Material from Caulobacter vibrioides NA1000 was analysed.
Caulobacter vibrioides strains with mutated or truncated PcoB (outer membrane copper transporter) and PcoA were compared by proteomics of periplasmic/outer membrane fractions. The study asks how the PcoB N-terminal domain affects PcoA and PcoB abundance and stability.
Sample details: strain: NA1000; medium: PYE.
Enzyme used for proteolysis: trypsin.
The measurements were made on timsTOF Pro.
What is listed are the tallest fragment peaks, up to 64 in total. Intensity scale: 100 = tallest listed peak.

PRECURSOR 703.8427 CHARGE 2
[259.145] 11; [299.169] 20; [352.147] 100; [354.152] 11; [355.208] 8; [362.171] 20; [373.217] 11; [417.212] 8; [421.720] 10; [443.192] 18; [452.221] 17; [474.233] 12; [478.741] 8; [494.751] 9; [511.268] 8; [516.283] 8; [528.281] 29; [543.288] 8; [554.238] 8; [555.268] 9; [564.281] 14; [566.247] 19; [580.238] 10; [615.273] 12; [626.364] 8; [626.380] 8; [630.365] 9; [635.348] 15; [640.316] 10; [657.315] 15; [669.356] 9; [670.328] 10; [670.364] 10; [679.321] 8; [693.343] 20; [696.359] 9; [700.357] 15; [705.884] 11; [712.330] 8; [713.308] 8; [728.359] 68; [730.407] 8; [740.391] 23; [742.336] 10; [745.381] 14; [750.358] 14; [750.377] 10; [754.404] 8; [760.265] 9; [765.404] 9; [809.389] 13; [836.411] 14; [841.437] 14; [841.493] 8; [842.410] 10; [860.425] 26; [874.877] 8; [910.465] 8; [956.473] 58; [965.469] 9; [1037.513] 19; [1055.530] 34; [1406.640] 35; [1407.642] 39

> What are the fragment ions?
| m/z | ion |
|---|---|
| 352.15 | y3 +FGE |
| 566.25 | y5 +DV |
| 679.32 | y6 +I |
| 750.36 | y7 +A |
| 528.28 | b5 |
| 657.32 | b6 +E |
| 728.36 | b7 +A |
| 841.44 | b8 +I |
| 956.47 | b9 +D |
| 1055.53 | b10 +V |
| 1037.51 | b10-H2O |
| 700.36 | a7 |
| 362.17 | internal DVF |

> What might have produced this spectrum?
- TLQNAEAIDVFGE, 99%

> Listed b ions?
b5, b6, b7, b8, b9 and b10.

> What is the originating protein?
TonB dependent receptor (CCNA_03615, A0A0H3CDK2), residues 383 to 395.